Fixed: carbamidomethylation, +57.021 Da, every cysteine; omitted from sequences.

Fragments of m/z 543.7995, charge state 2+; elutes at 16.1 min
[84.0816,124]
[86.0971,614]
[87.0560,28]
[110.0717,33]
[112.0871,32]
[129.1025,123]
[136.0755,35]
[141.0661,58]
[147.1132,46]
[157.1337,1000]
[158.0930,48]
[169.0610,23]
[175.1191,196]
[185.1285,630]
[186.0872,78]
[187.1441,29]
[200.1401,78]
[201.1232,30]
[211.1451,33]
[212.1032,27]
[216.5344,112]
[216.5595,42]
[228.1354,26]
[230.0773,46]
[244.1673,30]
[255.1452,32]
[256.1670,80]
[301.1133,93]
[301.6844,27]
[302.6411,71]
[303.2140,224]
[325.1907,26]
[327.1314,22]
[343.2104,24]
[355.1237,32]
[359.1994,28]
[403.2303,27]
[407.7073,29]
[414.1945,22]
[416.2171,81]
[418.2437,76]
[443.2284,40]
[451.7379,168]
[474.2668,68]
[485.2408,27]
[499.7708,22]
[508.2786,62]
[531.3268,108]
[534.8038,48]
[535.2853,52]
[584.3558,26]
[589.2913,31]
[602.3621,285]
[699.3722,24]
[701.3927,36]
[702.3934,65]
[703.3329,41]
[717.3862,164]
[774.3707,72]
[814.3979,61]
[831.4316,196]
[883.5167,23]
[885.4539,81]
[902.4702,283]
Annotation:
ion	m/z
y1	147.1132
y2	303.2140
y3	418.2437
y4	531.3268
y5	602.3621
y5++	301.6844
y6	717.3862
y6++	359.1994
y7	831.4316
y7++	416.2171
y8	902.4702
y8++	451.7379
y9++	508.2786
b2	185.1285
b3	256.1670
b5	485.2408
y1-H2O	129.1025
y5-H2O	584.3558
y6-H2O	699.3722
y7-NH3	814.3979
y7-NH3++	407.7073
y8-NH3	885.4539
y8-NH3++	443.2284
y9-NH3++	499.7708
a2	157.1337
p-H2O++	534.8038
p-NH3++	535.2853
internal AN-CO	158.0930
internal AN	186.0872
internal ND	230.0773
internal AND	301.1133
immonium K-NH3	84.0816
immonium L/I	86.0971
immonium N	87.0560
immonium R-NH3	112.0871
Hits:
#1 ALANDAIDRK | 99%
Chemical formula: C45H79N15O16 | Theoretical neutral mass: 1085.5829 Da | Precursor mass error: +1.4 ppm | Matched intensity: 79% | Bond coverage: 9 of 9 | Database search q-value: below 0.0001 | From protein: Protein disulfide-isomerase (EmuJ_000094600, A0A087VY02) | Position in protein: 337-346 | Neutral mass: 1085.584 Da

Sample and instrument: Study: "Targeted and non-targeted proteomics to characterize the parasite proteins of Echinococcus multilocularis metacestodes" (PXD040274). Source organism: Echinococcus multilocularis. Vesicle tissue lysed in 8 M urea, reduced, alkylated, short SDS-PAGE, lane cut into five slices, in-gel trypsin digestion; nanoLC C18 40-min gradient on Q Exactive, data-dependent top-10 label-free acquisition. The sample: material: metacestode vesicle tissue; method: nanoLC C18, Q Exactive, data-dependent label-free. Proteins were proteolysed with trypsin. The technique used to fragment the peptides was HCD.